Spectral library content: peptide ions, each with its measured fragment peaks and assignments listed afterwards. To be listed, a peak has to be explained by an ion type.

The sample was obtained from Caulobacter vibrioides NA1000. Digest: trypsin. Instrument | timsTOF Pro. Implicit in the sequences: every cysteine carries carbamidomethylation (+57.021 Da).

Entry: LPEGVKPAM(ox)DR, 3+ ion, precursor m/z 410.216
284.124 14 int. PEG
372.523 3 y10+++
373.183 9 y3-CH4SO
383.195 6 int. PEGV
444.223 11 y4-CH4SO
508.219 12 y4
511.284 4 int. PEGVK
541.273 100 y5-CH4SO
558.285 4 y10++
588.247 5 y5-NH3
605.272 60 y5
669.372 12 y6-CH4SO
733.365 11 y6
825.457 17 y8-CH4SO
954.501 4 y9-CH4SO
1000.489 11 y9-H2O
1018.498 8 y9
Probability: 0.99

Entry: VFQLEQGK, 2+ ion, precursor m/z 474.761
219.148 9 a2
247.145 6 b2
258.110 4 int. EQ
276.135 5 int. FQ
315.165 6 y3-NH3
332.191 26 y3
371.194 9 int. QLE
375.203 16 b3
574.320 100 y5
702.379 72 y6
849.447 53 y7
Probability: 0.99